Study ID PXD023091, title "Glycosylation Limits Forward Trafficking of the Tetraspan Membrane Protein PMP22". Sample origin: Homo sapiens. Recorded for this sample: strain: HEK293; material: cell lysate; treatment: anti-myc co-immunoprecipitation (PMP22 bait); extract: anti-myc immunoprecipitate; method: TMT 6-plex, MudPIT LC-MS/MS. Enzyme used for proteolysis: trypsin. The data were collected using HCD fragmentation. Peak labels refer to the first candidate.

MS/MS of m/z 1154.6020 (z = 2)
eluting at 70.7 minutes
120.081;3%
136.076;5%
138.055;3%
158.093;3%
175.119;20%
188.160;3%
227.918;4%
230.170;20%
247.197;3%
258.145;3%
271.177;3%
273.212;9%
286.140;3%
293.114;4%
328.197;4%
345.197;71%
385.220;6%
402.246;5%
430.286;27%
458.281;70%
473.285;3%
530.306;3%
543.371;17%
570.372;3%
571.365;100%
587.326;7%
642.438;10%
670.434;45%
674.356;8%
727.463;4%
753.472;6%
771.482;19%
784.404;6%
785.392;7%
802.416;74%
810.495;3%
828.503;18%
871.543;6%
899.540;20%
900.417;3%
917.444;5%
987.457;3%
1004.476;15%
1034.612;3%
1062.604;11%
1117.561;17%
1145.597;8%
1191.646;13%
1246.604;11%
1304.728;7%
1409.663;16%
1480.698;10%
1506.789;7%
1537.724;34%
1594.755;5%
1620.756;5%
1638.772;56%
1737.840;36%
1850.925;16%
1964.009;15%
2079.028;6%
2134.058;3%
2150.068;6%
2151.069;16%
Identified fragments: 175.119 -> y1 +R; 402.246 -> y4 +GGL; 473.285 -> y5 +A; 530.306 -> y6 +G; 587.326 -> y7 +G; 674.356 -> y8 +S; 802.416 -> y9 +Q; 917.444 -> y10 +D; 1004.476 -> y11 +S; 1117.561 -> y12 +I; 1246.604 -> y13 +E; 1409.663 -> y14 +Y; 1480.698 -> y15 +A; 1537.724 -> y16 +G; 1638.772 -> y17 +T; 1737.840 -> y18 +V; 1850.925 -> y19 +L; 345.197 -> b1 +(tmt)-D; 458.281 -> b2 +L; 571.365 -> b3 +L; 670.434 -> b4 +V; 771.482 -> b5 +T; 828.503 -> b6 +G; 899.540 -> b7 +A; 1062.604 -> b8 +Y; 1191.646 -> b9 +E; 1304.728 -> b10 +I; 1506.789 -> b12 +SD; 158.093 -> y1-NH3; 271.177 -> y2-NH3; 328.197 -> y3-NH3; 385.220 -> y4-NH3; 784.404 -> y9-H2O; 785.392 -> y9-NH3; 900.417 -> y10-NH3; 987.457 -> y11-NH3; 1620.756 -> y17-H2O; 753.472 -> b5-H2O; 810.495 -> b6-H2O; 430.286 -> a2; 543.371 -> a3; 642.438 -> a4; 871.543 -> a7; 1034.612 -> a8; 1145.597 -> prec-H2O(2+); 258.145 -> int VTG; 293.114 -> int YE; 136.076 -> Imm-Y; 230.170 -> intact tag
Peptide matches:
1) (tmt)-DLLVTGAYEISDQSGGAGGLR | very high, 99%
Modifications: a TMT 6/10/11-plex tag on the N-terminus
Formula: C96[13C]4H163N26[15N]O35
Intensity explained: 91%
Cleavages seen: 18 of 20
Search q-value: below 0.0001
Protein: Transmembrane emp24 domain-containing protein 10 (TMED10, P49755)
Position in protein: 51-71
Order not shown by the fragments: G18-L20